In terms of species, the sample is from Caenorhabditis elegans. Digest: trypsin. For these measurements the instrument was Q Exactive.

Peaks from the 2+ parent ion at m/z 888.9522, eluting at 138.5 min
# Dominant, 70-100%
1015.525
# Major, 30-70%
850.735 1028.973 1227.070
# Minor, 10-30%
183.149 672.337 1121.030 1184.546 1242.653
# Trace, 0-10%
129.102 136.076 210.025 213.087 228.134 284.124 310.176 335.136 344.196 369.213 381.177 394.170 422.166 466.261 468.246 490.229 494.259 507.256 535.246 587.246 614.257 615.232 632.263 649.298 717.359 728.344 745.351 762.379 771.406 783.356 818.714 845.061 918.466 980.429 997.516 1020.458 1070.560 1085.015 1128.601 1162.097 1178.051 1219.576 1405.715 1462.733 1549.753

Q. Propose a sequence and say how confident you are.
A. LNSGYNIPFVGFGTYK
ID confidence: firm, 99%

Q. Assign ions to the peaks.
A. {"y2": 310.176, "y4": 468.246, "y6": 672.337, "y7": 771.406, "y8": 918.466, "y9": 1015.525, "y10": 1128.601, "y11": 1242.653, "y12": 1405.715, "y13": 1462.733, "y14": 1549.753, "b2": 228.134, "b5": 535.246, "b6": 649.298, "b7": 762.379, "y1-H2O": 129.102, "y9-H2O": 997.516, "b6-NH3": 632.263, "b7-NH3": 745.351, "a5": 507.256, "int GYN": 335.136, "int PFV": 344.196, "int NSGY": 422.166, "immonium Y": 136.076}

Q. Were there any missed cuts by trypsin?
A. Missed cleavages: none.

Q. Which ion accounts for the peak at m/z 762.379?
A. Assignment for m/z 762.379: b7, i.e. the first 7 residues (LNSGYNI), charge 1+.

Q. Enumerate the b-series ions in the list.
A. b2, b5, b6 and b7.